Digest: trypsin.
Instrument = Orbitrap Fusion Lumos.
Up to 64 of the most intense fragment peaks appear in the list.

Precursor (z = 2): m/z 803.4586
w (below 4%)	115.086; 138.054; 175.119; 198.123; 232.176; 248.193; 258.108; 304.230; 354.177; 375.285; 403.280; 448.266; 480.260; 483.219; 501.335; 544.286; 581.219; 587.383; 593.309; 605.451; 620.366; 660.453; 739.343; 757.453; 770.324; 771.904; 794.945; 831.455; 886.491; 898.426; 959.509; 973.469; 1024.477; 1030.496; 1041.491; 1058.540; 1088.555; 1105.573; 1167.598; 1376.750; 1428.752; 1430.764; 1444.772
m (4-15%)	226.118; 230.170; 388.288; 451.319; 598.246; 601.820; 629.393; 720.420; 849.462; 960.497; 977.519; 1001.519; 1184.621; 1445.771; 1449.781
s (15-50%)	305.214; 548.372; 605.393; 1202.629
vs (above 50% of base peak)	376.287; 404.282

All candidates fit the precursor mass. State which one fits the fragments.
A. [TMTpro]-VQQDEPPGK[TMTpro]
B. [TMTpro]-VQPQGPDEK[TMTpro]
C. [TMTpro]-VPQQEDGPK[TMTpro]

Select C ([TMTpro]-VPQQEDGPK[TMTpro]). Match counts for b and y ions: 6 for A, 8 for B and 16 for C.

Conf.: 99%
Annotated peaks: internal PQ-CO = 198.12, internal PQ = 226.12, internal QE = 258.11, intact tag = 305.21, internal PQQ = 354.18, a1 = 376.29, b1 = 404.28, y1 = 451.32, y6-H2O 2+ = 480.26, internal PQQE = 483.22, b2 = 501.34, y7-H2O 2+ = 544.29, y2 = 548.37, y3-H2O = 587.38, y8-NH3 2+ = 593.31, internal PQQED = 598.25, y8 2+ = 601.82, y3 = 605.39, b3 = 629.39, y4 = 720.42, b4 = 757.45, precursor-NH3 2+ = 794.95, y5-H2O = 831.46, y5 = 849.46, b5 = 886.49, y6-H2O = 959.51, y6-NH3 = 960.50, y6 = 977.52, b6 = 1001.52, b7 = 1058.54, y7-NH3 = 1088.56, y7 = 1105.57, y8-H2O = 1184.62, y8 = 1202.63